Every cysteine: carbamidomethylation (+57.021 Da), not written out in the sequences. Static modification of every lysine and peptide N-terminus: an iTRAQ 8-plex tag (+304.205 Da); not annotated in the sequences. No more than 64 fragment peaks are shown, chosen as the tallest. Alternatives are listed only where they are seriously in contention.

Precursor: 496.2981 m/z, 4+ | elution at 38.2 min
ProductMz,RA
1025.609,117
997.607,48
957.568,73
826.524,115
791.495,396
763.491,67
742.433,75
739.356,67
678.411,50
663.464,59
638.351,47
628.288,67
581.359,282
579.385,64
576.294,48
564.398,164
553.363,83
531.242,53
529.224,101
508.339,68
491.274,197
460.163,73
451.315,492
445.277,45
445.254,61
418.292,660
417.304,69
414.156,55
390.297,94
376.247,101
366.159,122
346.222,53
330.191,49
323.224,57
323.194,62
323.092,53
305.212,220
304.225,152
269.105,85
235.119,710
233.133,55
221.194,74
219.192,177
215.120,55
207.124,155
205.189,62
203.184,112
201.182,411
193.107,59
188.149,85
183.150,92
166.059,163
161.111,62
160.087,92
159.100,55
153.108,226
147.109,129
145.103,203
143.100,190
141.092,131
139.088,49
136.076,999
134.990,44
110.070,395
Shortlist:
#1 IYPLPHMYVIK (99%)
Modifications: only the fixed ones
Molecular formula: C82[13C]14H152N20[15N]2O20S
Monoisotopic mass: 1981.1684 Da
Precursor error: -2.6 ppm
Explained intensity: 59%
Cleavages seen: 9 of 10
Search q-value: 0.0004
Protein match: Succinate dehydrogenase [ubiquinone] iron-sulfur subunit, mitochondrial (Sdhb, Q9CQA3)
Position in protein: 129-139
Species: Mus musculus
Measured neutral mass: 1981.163 Da
Assigned peaks: 136.08: imm. Y, 235.12: int. PH, 418.29: b1+, 451.32: y1+, 791.50: b4+, 110.07: imm. H, 581.36: b2+, 305.21: tag ion, 564.40: y2+, 207.12: int. PH-CO, 366.16: int. PHM, 1025.61: b6+, 826.52: y4+, 390.30: a1+, 269.11: int. HM, 553.36: a2+, 957.57: y5+, 763.49: a4+, 628.29: int. PHMYV, 739.36: int. PLPHMY, 445.25: int. PLPH, 663.46: y3+, 678.41: b3+, 576.29: int. PLPHM, 997.61: a6+

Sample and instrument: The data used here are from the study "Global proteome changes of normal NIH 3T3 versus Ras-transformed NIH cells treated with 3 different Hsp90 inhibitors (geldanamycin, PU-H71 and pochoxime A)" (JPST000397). Sample source (organism): Mus musculus. Conditions of this sample: material: cultured fibroblast cells; time: 24 h treatment; medium: DMEM with 10% fetal bovine serum; mixed in run: normal NIH-3T3 and Ras-transformed NIH-3T3 cells treated with vehicle (DMSO), geldanamycin, PU-H71 or pochoxime A. Proteins were cut into peptides with trypsin. Spectrometer: TripleTOF 5600.